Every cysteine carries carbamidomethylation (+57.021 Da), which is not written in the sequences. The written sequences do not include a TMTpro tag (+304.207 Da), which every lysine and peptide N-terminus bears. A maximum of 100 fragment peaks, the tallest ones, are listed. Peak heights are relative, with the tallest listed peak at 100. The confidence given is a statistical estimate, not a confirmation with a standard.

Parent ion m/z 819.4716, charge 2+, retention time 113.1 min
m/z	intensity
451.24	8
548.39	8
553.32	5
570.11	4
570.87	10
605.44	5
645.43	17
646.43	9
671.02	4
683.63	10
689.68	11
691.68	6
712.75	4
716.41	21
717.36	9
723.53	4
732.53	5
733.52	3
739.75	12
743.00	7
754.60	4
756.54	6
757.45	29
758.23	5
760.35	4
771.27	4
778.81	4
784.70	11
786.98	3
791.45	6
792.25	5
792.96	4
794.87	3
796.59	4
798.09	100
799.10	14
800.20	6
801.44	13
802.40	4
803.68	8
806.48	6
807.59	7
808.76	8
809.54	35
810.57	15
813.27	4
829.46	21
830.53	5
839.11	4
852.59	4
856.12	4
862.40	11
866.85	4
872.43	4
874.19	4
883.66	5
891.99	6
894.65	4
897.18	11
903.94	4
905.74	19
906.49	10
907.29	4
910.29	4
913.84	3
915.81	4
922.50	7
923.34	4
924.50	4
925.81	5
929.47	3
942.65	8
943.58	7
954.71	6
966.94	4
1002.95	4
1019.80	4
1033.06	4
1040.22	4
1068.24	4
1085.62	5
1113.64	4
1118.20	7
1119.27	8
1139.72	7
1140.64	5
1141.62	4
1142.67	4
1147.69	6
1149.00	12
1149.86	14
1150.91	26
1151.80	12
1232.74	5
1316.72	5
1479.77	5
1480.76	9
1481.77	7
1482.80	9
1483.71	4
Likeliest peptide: TFYIPSSSK
ID confidence: 0.90
PTMs: only the fixed ones | Error: -2.1 ppm | Share of listed intensity explained: 16% | Protein match: Keratin-associated protein 16-1 (KRTAP16-1, A8MUX0) | Taxon: Homo sapiens | Neutral mass: 1636.929 Da
Fragment ions:
451.24  y1
553.32  b2
716.41  b3
717.36  b3 13C
791.45  y5-H2O
809.54  y5
829.46  b4
830.53  b4 13C
922.50  y6
923.34  y6 13C
1085.62  y7
1232.74  y8

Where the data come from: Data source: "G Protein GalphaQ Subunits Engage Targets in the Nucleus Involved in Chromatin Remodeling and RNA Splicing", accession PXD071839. The material is from Homo sapiens. Conditions of this sample: strain: HEK293A; material: cells; extract: streptavidin pulldown of biotinylated proteins; multiplexed conditions: Galphaq(Q209L)-TurboID, Galphaq(wild type)-TurboID, TurboID-CaaX control. Protease for the digest: trypsin. The spectra come from Orbitrap Fusion, and fragmentation was by CID. Fragment tolerance: 0.5 m/z.